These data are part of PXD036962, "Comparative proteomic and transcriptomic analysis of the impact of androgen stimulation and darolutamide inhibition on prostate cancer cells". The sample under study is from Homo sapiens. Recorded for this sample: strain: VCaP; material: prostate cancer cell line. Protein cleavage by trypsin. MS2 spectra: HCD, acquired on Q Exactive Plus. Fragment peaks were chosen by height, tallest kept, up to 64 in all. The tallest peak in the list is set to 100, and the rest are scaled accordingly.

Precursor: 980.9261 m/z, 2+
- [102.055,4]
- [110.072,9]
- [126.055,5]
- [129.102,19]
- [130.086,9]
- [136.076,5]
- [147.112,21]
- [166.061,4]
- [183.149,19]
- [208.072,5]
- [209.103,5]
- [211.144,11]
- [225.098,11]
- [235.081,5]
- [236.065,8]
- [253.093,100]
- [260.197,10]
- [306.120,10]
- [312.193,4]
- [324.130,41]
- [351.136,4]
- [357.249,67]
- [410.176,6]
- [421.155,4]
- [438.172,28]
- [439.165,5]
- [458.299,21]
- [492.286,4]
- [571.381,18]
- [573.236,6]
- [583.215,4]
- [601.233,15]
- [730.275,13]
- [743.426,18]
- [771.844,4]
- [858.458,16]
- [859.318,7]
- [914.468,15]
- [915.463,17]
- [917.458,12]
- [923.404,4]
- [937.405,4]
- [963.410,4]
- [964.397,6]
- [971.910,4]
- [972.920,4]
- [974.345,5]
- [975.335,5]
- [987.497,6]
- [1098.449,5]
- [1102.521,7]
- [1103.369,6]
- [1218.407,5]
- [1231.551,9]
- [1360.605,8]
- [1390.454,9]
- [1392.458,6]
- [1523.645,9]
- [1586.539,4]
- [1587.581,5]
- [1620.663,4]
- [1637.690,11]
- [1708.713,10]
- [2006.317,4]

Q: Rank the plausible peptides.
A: DHANYEEDEN(+0.98)GDITPIK - 0.99

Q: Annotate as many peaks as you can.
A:
immonium E: 102.055
immonium H: 110.072
y(1)-H2O+: 129.102
y(1)-NH3+: 130.086
immonium Y: 136.076
y(1)+: 147.112
int PI-CO: 183.149
int HA: 209.103
int PI: 211.144
a(2)+: 225.098
b(2)-H2O+: 235.081
b(2)+: 253.093
y(2)+: 260.197
b(3)-H2O+: 306.120
int ITP: 312.193
b(3)+: 324.130
y(3)+: 357.249
a(4)+: 410.176
b(4)+: 438.172
y(4)+: 458.299
y(5)+: 571.381
a(5)+: 573.236
b(5)-H2O+: 583.215
b(5)+: 601.233
b(6)+: 730.275
y(7)+: 743.426
y(8)+: 858.458
b(7)+: 859.318
y(16)++: 923.404
precursor-H2O++: 971.910
b(8)+: 974.345
y(9)+: 987.497
y(10)+: 1102.521
b(10)+: 1218.407
y(11)+: 1231.551
y(12)+: 1360.605
b(12)+: 1390.454
b(14)-NH3+: 1587.581
y(14)+: 1637.690

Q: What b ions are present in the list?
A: b2, b3, b4, b5, b6, b7, b8, b10 and b12.

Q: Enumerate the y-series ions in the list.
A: y1, y2, y3, y4, y5, y7, y8, y9, y10, y11, y12, y14 and y16.

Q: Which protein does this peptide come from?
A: M-phase phosphoprotein 6 (MPHOSPH6, Q99547), residues 134 to 150.